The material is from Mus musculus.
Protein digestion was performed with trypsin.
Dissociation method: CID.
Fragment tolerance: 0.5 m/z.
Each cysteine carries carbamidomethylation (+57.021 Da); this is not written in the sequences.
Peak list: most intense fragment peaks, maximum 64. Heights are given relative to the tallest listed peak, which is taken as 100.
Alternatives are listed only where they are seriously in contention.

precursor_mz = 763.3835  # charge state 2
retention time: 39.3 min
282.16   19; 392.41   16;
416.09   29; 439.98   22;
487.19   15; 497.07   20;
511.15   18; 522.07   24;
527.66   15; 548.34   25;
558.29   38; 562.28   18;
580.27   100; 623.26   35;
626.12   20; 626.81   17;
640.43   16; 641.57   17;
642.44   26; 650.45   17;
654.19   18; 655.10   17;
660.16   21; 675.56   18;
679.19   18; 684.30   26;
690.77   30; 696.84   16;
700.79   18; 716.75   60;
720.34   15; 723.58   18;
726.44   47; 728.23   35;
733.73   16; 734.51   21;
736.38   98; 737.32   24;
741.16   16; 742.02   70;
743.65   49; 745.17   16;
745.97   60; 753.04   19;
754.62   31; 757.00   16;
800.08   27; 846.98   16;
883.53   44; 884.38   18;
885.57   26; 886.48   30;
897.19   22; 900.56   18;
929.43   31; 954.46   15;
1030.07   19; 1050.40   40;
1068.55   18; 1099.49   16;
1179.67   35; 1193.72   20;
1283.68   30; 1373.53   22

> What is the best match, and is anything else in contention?
IEDGNNFGVAVQEK[+6.0201] (99%)

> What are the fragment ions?
282.16,y2
511.15,b5-H2O
562.28,y5-H2O
580.27,y5
626.12,b6-NH3
642.44,y12++
679.19,y6
736.38,y7
737.32,y7 13C
754.62,p-H2O++
883.53,y8
884.38,y8 13C
929.43,b9-NH3
1099.49,b11-NH3
1283.68,y12
1373.53,b13